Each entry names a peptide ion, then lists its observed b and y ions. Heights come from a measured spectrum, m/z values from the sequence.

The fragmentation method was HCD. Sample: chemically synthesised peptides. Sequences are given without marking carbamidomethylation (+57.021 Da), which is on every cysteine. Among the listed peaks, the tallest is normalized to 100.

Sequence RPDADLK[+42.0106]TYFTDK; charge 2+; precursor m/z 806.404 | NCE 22
• 147.113 (52) (y1)
• 254.161 (78) (b2)
• 262.140 (44) (y2)
• 363.187 (53) (y3)
• 369.188 (98) (b3)
• 510.256 (22) (y4)
• 555.252 (68) (b5)
• 733.352 (18) (b12 2+)
• 838.442 (17) (b7)
• 939.489 (13) (b8)
• 1057.556 (54) (y8)
• 1102.553 (52) (b9)
• 1243.620 (100) (y10)
• 1249.621 (45) (b10)
• 1350.669 (24) (b11)
• 1358.647 (73) (y11)
• 1465.696 (63) (b12)

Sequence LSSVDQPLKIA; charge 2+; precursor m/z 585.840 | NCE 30
• 201.123 (100) (b2)
• 203.139 (65) (y2)
• 288.155 (11) (b3)
• 331.234 (55) (y3)
• 387.224 (7) (b4)
• 442.266 (6) (y8 2+)
• 502.251 (12) (b5)
• 529.298 (9) (y10 2+)
• 541.371 (81) (y5)
• 630.309 (19) (b6)
• 669.429 (14) (y6)
• 727.362 (11) (b7)
• 784.456 (46) (y7)
• 840.446 (25) (b8)
• 883.525 (18) (y8)
• 968.541 (28) (b9)
• 970.557 (54) (y9)
• 1057.589 (44) (y10)

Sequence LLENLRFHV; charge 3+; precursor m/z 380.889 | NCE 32
• 118.086 (21) (y1)
• 227.175 (10) (b2)
• 255.145 (36) (y2)
• 393.224 (18) (y6 2+)
• 402.214 (14) (y3)
• 457.746 (50) (y7 2+)
• 514.288 (43) (y8 2+)
• 558.315 (22) (y4)
• 671.399 (31) (y5)
• 785.442 (100) (y6)
• 914.484 (68) (y7)

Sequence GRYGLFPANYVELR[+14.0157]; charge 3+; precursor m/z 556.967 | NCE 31
• 189.135 (9) (y1)
• 214.130 (1) (b2)
• 265.668 (1) (y4 2+)
• 302.219 (22) (y2)
• 347.200 (2) (y5 2+)
• 347.687 (4) (b6 2+)
• 396.214 (16) (b7 2+)
• 431.261 (37) (y3)
• 431.732 (3) (b8 2+)
• 434.215 (2) (b4)
• 488.267 (18) (y8 2+)
• 530.330 (49) (y4)
• 547.299 (29) (b5)
• 561.801 (2) (y9 2+)
• 570.285 (5) (b10 2+)
• 693.393 (34) (y5)
• 694.367 (100) (b6)
• 791.420 (3) (b7)
• 807.436 (54) (y6)
• 862.457 (21) (b8)
• 878.473 (21) (y7)
• 975.526 (17) (y8)
• 976.500 (28) (b9)
• 1139.563 (3) (b10)

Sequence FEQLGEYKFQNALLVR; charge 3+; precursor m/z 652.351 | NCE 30
• 175.119 (11) (y1)
• 274.187 (8) (y2)
• 277.118 (42) (b2)
• 387.271 (18) (y3)
• 405.177 (51) (b3)
• 500.355 (24) (y4)
• 518.261 (5) (b4)
• 544.832 (13) (y9 2+)
• 571.393 (12) (y5)
• 626.364 (37) (y10 2+)
• 685.436 (27) (y6)
• 690.885 (7) (y11 2+)
• 719.396 (100) (y12 2+)
• 775.938 (53) (y13 2+)
• 813.494 (26) (y7)
• 839.967 (32) (y14 2+)
• 904.489 (13) (y15 2+)
• 960.562 (46) (y8)
• 1088.657 (12) (y9)
• 1251.721 (6) (y10)

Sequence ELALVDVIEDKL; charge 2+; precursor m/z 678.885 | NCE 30
• 132.102 (9) (y1)
• 243.134 (78) (b2)
• 260.197 (29) (y2)
• 314.171 (96) (b3)
• 375.224 (29) (y3)
• 427.255 (34) (b4)
• 465.761 (2) (y8 2+)
• 504.266 (39) (y4)
• 526.324 (5) (b5)
• 617.350 (38) (y5)
• 641.350 (6) (b6)
• 716.419 (27) (y6)
• 740.419 (7) (b7)
• 831.446 (100) (y7)
• 930.514 (85) (y8)
• 1043.598 (40) (y9)
• 1114.635 (56) (y10)

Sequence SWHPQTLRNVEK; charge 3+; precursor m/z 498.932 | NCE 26
• 147.113 (8) (y1)
• 274.119 (14) (b2)
• 411.178 (22) (b3)
• 494.283 (1) (y8 2+)
• 542.809 (100) (y9 2+)
• 560.786 (1) (b9 2+)
• 610.320 (4) (b10 2+)
• 611.339 (70) (y10 2+)
• 674.841 (16) (b11 2+)
• 859.500 (2) (y7)
• 987.558 (2) (y8)
• 1084.611 (2) (y9)

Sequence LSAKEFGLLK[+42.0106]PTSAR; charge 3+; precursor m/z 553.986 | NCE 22
• 201.123 (2) (b2)
• 266.148 (24) (y5 2+)
• 333.188 (1) (y3)
• 351.201 (11) (y6 2+)
• 407.743 (9) (y7 2+)
• 423.740 (2) (b8 2+)
• 434.236 (2) (y4)
• 480.282 (2) (b9 2+)
• 529.298 (2) (b5)
• 531.289 (100) (y5)
• 565.334 (30) (b10 2+)
• 676.366 (2) (b6)
• 701.394 (14) (y6)
• 730.417 (5) (y13 2+)
• 733.388 (4) (b7)
• 773.933 (4) (y14 2+)
• 814.478 (3) (y7)
• 846.472 (19) (b8)
• 959.556 (15) (b9)
• 1129.662 (10) (b10)

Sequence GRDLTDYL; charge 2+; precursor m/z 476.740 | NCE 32
• 132.102 (24) (y1)
• 214.130 (1) (b2)
• 295.165 (6) (y2)
• 329.157 (4) (b3)
• 442.241 (5) (b4)
• 543.289 (5) (b5)
• 658.315 (100) (b6)
• 821.379 (17) (b7)